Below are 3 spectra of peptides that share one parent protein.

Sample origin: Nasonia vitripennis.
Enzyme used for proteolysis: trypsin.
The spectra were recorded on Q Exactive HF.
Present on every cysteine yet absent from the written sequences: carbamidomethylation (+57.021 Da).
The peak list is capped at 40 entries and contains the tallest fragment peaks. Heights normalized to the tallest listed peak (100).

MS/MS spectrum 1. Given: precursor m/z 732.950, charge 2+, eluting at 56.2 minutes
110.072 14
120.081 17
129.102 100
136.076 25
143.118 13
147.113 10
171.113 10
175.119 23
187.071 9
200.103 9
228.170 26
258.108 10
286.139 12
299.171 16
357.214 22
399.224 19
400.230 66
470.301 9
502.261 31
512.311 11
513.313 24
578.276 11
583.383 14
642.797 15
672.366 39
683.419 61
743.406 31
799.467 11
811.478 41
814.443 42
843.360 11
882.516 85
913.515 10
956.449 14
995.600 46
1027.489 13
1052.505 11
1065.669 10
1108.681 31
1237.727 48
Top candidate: VKELLAQGLLPQR
How sure: firm
What each peak is:
882.516	y8
400.230	y3
683.419	y6
1237.727	y11
995.600	y9
811.478	y7
1108.681	y10
228.170	b2
513.313	y4
175.119	y1
357.214	b3
299.171	QGL internal
583.383	b5
143.118	GL-CO internal
171.113	GL internal
1065.669	b10
200.103	AQ internal
470.301	b4

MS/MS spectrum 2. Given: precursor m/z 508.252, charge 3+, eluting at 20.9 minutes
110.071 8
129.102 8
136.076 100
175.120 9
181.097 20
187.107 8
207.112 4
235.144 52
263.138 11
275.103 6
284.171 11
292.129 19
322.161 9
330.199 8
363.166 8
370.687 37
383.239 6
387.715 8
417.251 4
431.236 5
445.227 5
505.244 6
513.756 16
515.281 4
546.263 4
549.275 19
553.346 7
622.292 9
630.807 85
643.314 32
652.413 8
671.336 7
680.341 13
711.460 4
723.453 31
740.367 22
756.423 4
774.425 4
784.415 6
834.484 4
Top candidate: YVYAHDDTNRLR
How sure: firm
What each peak is:
136.076	imm(Y)
630.807	y10++
235.144	a2
549.275	y9++
513.756	y8++
680.341	y11++
263.138	b2
175.120	y1
622.292	y10-NH3++
387.715	y6++
110.071	imm(H)
330.199	y5++
671.336	y11-H2O++
505.244	y8-NH3++
445.227	y7++
774.425	y6
Likely also present: YQAVAVVHK, charge 2, m/z 507.79; its peaks: y2 284.171, b2 292.129, b3 363.166, y3 383.239, y5 553.346, y6 652.413, y7 723.453

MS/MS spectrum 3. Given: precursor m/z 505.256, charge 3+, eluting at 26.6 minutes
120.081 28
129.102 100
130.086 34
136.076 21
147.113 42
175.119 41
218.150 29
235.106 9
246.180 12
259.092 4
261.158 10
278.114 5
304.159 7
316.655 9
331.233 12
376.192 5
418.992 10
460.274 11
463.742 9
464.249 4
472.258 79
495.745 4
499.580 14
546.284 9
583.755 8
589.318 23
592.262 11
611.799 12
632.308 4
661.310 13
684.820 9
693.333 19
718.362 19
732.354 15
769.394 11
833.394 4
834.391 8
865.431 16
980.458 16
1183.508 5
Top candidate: KYNKDFEEEIAK
How sure: firm
What each peak is:
129.102	y1-H2O
147.113	y1
130.086	y1-NH3
218.150	y2
120.081	imm(F)
589.318	y5
136.076	imm(Y)
693.333	y11++
718.362	y6
865.431	y7
980.458	y8
499.580	parent-NH3+++
611.799	y10++
331.233	y3
592.262	b9++
460.274	y4
316.655	b5-NH3++
684.820	y11-NH3++
583.755	b9-NH3++
1183.508	b9
278.114	YN internal
259.092	EE internal
632.308	b5-NH3

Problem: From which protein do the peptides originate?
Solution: Eukaryotic translation initiation factor 3 subunit C (A0A7M7QF20).

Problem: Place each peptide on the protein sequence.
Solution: KYNKDFEEEIAK (144-155), YVYAHDDTNRLR (518-529), VKELLAQGLLPQR (606-618).

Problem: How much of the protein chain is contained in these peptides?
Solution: Covered: 37 of 886 residues = 4%.